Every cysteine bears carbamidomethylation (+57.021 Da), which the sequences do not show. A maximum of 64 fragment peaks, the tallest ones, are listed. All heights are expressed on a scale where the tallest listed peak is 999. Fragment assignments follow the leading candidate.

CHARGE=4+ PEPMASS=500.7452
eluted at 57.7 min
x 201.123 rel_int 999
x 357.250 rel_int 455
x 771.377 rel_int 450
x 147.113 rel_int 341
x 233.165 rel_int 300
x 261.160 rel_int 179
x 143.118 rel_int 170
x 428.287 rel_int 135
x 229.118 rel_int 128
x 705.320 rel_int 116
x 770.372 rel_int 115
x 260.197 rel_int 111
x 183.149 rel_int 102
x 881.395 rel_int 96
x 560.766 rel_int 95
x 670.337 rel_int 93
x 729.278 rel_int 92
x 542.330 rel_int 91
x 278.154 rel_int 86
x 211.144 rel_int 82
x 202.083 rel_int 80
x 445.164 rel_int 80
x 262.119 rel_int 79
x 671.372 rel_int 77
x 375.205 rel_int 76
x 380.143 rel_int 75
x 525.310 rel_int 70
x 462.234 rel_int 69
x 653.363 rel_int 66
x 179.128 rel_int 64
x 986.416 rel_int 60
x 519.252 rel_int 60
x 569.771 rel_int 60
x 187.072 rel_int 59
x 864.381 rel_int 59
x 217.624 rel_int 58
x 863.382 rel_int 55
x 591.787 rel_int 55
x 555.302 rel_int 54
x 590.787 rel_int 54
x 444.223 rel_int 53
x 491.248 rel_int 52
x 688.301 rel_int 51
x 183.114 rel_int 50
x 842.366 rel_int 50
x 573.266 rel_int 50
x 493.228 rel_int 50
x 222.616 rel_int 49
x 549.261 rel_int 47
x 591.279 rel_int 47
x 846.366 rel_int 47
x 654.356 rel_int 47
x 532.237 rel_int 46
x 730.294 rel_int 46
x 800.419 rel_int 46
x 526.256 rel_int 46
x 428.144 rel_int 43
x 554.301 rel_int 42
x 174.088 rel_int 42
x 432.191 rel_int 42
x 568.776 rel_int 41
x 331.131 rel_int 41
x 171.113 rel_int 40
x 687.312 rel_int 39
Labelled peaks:
y1: 147.113
y2: 260.197
y3: 357.250
y3^2+: 179.128
y4: 428.287
y5: 542.330
y6: 671.372
y7: 800.419
b2: 261.160
b3: 375.205
b4: 462.234
b5: 519.252
b7: 729.278
b8: 842.366
b10: 986.416
y6-H2O: 653.363
b4-H2O: 444.223
b6-NH3: 573.266
a2: 233.165
Suggested sequence: IFNSGADLSGITEENAPLK, carrying an aluminium ion in place of three protons (+23.958 Da) at an undetermined site
Match probability: 90%
Could also be: none close
Species: Mus musculus | Measured neutral mass: 1998.952 Da

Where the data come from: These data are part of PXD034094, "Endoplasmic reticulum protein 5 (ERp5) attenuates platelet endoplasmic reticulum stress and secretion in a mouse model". Sampled organism(s): Mus musculus. Experimental condition: genotype: wild type; material: platelet releasate; treatment: thrombin 0.5 U/ml; time: 5 min; sex: male. enzyme=trypsin. Spectra were acquired by HCD fragmentation; the instrument was Q Exactive HF.